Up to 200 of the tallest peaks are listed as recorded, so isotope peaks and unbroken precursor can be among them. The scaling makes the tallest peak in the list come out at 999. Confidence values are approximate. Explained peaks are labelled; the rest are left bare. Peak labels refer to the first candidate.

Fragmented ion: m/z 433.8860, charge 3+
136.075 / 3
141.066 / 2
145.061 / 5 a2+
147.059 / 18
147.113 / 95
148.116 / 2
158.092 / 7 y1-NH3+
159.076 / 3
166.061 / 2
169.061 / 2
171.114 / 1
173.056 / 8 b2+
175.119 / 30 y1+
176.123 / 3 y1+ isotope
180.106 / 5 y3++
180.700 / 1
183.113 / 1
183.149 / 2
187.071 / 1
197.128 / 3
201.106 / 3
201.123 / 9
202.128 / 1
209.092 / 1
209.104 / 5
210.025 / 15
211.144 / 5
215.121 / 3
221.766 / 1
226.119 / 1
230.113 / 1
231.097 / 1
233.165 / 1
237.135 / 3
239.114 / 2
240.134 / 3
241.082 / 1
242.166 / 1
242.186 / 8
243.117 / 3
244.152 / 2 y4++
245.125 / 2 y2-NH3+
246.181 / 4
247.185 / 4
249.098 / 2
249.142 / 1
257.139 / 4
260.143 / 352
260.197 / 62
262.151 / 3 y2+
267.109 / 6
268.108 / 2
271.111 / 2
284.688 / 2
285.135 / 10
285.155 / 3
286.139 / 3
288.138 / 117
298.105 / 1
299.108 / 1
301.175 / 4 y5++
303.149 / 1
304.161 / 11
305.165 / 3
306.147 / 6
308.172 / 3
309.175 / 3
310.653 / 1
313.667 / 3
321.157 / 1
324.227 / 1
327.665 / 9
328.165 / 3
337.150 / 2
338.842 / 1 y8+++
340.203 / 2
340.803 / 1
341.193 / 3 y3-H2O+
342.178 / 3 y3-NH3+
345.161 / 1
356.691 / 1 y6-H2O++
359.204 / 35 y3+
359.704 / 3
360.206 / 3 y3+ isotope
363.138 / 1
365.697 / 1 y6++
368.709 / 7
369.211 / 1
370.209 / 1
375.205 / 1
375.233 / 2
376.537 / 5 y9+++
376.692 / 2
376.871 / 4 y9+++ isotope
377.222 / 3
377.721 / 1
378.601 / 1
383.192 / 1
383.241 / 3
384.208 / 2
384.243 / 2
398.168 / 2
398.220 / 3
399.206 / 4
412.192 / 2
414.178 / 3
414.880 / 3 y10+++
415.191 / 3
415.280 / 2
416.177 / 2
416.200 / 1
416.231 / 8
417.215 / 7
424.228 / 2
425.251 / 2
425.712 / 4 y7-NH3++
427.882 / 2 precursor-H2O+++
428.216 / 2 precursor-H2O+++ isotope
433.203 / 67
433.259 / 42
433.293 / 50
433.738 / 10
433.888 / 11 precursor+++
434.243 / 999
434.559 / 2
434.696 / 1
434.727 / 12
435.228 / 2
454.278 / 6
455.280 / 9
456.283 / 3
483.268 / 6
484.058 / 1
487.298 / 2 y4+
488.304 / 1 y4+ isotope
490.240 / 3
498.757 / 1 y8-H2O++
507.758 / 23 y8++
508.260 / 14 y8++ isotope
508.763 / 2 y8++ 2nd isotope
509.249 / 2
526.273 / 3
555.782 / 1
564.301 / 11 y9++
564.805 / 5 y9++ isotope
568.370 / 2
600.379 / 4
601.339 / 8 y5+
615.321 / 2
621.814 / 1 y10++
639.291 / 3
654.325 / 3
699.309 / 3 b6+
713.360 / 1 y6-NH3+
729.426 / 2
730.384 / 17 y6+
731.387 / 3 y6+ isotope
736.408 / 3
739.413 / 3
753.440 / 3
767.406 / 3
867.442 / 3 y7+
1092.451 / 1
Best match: GDLFHENKPSR
Confidence in the match: high, 99%
Could also be: -
Calculated mass: 1298.6367 Da; Matched intensity: 10%; Organism: Homo sapiens; Measured neutral mass: 1298.636 Da; Peptide ends: one end was not made by the enzyme

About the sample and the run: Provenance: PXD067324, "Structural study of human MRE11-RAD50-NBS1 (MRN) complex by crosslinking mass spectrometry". The sample was taken from Homo sapiens. The sample: material: purified recombinant MRN complex with ATM and DNA; strain: Expi293F (expression host); treatment: BS3 crosslinking with 80 bp dsDNA, ATP and ATM; extract: in-gel trypsin digest. Enzymatic digestion was performed using trypsin. For these measurements the instrument was Orbitrap Exploris 480. Processing: isotope clusters collapsed and converted to charge 1; other peaks left as measured.